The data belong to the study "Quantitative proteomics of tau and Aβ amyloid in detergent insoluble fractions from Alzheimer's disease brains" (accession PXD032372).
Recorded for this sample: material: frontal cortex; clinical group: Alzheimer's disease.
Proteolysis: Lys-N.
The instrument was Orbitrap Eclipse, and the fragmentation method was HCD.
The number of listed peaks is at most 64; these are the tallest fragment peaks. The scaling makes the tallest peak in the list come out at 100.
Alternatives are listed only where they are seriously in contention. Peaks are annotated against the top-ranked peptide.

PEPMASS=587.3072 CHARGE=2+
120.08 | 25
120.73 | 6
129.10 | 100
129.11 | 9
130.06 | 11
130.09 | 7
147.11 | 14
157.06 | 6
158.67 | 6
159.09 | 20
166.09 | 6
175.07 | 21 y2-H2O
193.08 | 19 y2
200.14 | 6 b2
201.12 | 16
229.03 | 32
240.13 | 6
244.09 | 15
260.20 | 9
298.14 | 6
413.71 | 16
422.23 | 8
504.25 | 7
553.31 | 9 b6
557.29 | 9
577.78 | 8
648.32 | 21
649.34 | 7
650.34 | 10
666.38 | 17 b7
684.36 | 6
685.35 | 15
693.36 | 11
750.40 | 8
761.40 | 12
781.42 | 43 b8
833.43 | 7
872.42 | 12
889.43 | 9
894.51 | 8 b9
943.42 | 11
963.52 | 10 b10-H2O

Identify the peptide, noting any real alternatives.
* KAQGPAIDLSSS (0.99)

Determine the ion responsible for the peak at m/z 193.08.
m/z 193.08 is labelled y2, which refers to the last 2 residues (SS), charge 1+.

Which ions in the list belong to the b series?
b2, b6, b7, b8 and b9.

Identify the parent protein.
Formin-like protein 2 (FMNL2, Q96PY5), residues 668 to 679.

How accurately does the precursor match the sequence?
m/z calculated: 587.3091. Resulting error: -3.3 ppm.